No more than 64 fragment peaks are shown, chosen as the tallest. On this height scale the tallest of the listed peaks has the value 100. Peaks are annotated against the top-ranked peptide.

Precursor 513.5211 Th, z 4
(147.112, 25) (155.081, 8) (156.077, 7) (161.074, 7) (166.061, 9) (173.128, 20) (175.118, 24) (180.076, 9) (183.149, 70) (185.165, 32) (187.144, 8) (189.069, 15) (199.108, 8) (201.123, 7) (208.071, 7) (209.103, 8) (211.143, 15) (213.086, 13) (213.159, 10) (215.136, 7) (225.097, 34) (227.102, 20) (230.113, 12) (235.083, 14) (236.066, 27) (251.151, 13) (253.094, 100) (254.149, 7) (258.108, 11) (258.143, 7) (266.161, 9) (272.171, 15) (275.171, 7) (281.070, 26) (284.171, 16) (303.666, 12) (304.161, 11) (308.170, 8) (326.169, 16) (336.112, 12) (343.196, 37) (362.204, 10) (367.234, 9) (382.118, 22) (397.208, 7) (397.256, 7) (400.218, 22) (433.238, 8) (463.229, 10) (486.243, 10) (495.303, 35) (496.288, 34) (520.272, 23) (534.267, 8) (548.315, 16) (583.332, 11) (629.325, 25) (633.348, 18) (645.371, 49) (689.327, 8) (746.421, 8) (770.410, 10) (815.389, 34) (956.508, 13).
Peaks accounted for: 147.112 -> y1; 225.097 -> a2; 235.083 -> b2-18; 253.094 -> b2; 258.143 -> y2-17; 275.171 -> y2; 308.170 -> VAH internal; 326.169 -> PEV internal; 362.204 -> y3; 397.208 -> PEVA internal; 433.238 -> y4; 463.229 -> b4; 520.272 -> y5; 534.267 -> PEVAH internal; 633.348 -> y6; 689.327 -> b6; 770.410 -> y7; 956.508 -> y8
Sequence: DHPLPEVAHVK(cm)HLSASQK
Match confidence: 75%
Other contenders: something unlisted (25%)

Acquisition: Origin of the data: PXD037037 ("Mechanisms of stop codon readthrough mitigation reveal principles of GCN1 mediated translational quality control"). The study's record names Caenorhabditis elegans and Homo sapiens. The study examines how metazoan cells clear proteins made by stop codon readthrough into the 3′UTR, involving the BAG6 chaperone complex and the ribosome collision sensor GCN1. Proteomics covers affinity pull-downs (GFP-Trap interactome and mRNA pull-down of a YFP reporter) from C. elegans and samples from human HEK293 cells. The digestion used trypsin. Instrument: Q Exactive HF, HCD.